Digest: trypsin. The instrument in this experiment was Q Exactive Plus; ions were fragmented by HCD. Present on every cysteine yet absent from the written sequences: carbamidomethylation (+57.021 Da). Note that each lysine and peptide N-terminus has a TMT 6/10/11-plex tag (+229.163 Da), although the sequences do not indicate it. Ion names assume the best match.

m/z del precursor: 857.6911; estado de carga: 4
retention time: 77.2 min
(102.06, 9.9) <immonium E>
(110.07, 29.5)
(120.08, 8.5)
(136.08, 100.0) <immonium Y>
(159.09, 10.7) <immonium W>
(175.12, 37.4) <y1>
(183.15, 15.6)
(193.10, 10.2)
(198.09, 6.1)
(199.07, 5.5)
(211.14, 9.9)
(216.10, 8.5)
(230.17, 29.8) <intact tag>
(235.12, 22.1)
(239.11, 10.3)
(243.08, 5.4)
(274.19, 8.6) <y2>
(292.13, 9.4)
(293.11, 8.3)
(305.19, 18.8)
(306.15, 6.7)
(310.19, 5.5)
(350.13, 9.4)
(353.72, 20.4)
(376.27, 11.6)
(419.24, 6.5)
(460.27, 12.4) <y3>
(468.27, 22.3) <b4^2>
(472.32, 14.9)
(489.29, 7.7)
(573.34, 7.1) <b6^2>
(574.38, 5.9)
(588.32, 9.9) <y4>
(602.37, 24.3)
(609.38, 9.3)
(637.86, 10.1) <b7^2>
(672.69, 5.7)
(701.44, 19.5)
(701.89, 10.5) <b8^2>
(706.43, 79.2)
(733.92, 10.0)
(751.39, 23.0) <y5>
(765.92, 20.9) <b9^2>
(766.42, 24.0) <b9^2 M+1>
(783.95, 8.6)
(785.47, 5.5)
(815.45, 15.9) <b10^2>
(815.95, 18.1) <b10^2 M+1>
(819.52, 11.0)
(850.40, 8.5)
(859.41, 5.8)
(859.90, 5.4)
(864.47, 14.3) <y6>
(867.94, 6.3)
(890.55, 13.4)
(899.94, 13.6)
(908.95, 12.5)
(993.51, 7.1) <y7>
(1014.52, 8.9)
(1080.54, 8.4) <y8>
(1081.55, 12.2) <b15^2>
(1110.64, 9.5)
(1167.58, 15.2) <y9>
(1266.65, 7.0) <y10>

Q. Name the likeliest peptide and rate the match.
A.
  SM(ox)NKPLEQQVSTNTEVSSEIYQWVR (confident, 99%)

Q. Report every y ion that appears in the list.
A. y1, y2, y3, y4, y5, y6, y7, y8, y9 and y10.

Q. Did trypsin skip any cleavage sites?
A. No missed sites.